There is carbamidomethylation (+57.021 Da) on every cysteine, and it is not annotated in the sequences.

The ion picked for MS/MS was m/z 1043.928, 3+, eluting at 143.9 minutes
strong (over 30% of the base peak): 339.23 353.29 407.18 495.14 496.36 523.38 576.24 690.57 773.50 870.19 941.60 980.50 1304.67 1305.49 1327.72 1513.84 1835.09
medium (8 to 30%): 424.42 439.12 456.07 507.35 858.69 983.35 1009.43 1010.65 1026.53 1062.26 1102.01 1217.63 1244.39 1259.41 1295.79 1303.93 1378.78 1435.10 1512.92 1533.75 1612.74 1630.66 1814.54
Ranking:
1. (-17.03)-QKVALPPDAVLTVTLSDASLADAPSKVLAQK	90%
Modifications: cyclisation to pyroglutamate on the N-terminus; Formula: C140H237N35O45; Share of listed intensity explained: 33%; Backbone bonds with an ion: 6 of 30; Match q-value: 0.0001; From protein: Uncharacterized lipoprotein YbaY (ybaY, P77717); Residues: 58-88; Taxon: Escherichia coli
Peak identities: b5 at 523.38, y26 2+ at 1304.67, y26 3+ at 870.19, y15 at 1513.84, y13 at 1327.72, y7 at 773.50, y9 at 941.60, b3 at 339.23, b15-NH3 at 1512.92

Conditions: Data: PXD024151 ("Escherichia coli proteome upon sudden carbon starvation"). Sample: Escherichia coli. The sample: material: cells. Digest: trypsin. Instrument and fragmentation method: LTQ Orbitrap Elite, CID. Expect fragment mass errors of up to 0.5 m/z.